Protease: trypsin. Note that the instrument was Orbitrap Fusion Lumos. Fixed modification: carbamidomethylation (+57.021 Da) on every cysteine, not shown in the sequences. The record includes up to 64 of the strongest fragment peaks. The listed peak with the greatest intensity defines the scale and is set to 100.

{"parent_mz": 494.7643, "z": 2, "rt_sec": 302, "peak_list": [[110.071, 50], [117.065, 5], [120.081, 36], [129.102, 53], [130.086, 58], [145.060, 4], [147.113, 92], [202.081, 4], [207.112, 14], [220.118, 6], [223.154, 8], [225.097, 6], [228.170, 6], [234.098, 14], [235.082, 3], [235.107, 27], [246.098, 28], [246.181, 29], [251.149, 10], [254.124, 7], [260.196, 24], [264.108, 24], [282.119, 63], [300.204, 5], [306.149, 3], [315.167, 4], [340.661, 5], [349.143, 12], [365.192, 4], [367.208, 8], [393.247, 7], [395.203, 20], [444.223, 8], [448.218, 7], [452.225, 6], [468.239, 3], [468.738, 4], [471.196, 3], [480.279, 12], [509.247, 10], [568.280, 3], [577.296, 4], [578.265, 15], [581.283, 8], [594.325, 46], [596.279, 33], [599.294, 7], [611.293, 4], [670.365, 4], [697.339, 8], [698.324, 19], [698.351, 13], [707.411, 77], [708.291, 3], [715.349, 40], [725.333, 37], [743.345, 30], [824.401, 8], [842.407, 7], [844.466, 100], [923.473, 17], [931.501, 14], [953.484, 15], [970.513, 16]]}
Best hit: GSHLNSFVK (secure, 99%)
Molecular formula: C44H69N13O13 | Theoretical neutral mass: 987.5138 Da | Precursor mass error: +0.3 ppm | Residues whose order the peaks leave open: none
Fragment matches: 110.071 -> immonium H | 117.065 -> a2 | 120.081 -> immonium F | 129.102 -> y1-18 | 130.086 -> y1-17 | 145.060 -> b2 | 147.113 -> y1 | 202.081 -> internal NS | 207.112 -> internal SF-28 | 223.154 -> internal HL-28 | 225.097 -> internal SH | 228.170 -> y2-18 | 235.107 -> internal SF | 246.181 -> y2 | 251.149 -> internal HL | 254.124 -> a3 | 264.108 -> b3-18 | 282.119 -> b3 | 315.167 -> internal LNS | 365.192 -> internal HLN | 367.208 -> a4 | 393.247 -> y3 | 395.203 -> b4 | 448.218 -> internal NSFV | 452.225 -> internal SHLN | 480.279 -> y4 | 509.247 -> b5 | 568.280 -> a6 | 577.296 -> y5-17 | 578.265 -> b6-18 | 594.325 -> y5 | 596.279 -> b6 | 707.411 -> y6 | 715.349 -> a7 | 725.333 -> b7-18 | 743.345 -> b7 | 824.401 -> b8-18 | 842.407 -> b8 | 844.466 -> y7 | 931.501 -> y8